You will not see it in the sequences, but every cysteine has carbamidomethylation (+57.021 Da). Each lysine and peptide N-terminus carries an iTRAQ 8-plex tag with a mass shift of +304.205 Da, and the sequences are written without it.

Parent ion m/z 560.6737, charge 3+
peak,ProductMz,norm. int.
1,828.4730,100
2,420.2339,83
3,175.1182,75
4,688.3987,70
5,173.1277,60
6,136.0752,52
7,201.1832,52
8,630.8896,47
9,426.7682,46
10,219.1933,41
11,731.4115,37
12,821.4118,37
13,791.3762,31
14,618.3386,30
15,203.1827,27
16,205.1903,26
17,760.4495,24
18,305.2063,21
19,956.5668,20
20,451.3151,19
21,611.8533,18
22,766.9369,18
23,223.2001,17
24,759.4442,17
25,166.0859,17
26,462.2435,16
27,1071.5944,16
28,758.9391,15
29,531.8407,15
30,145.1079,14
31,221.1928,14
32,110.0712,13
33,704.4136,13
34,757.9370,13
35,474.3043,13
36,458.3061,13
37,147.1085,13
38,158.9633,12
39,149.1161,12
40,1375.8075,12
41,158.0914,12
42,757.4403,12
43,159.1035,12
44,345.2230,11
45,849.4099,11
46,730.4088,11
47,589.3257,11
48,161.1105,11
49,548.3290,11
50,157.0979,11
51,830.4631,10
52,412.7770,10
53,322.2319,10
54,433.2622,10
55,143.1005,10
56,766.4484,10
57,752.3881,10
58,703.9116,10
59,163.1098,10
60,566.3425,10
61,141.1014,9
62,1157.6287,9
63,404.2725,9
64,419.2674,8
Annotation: y1-17 (158.0914), y1 (175.1182), cleaved tag (305.2063), y3 (345.2230), b1 (420.2339), b2^2 (426.7682), y4 (458.3061), b4^2 (531.8407), b5^2 (611.8533), y5 (618.3386), y8^2 (630.8896), b7^2 (703.9116), b7^2 M+1 (704.4136), y6 (731.4115), y7 (828.4730)
Interpretation: DKPICLAVR (prob. 0.99)
PTMs: only the fixed ones; Error: -1.2 ppm; Explained intensity: 37%; Cleavages seen: 8 of 8

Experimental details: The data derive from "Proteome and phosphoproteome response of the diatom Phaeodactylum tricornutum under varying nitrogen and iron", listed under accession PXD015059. Biological source: Phaeodactylum tricornutum. Recorded for this sample: material: cells; fraction: fraction 2. The instrument was LTQ Orbitrap Velos.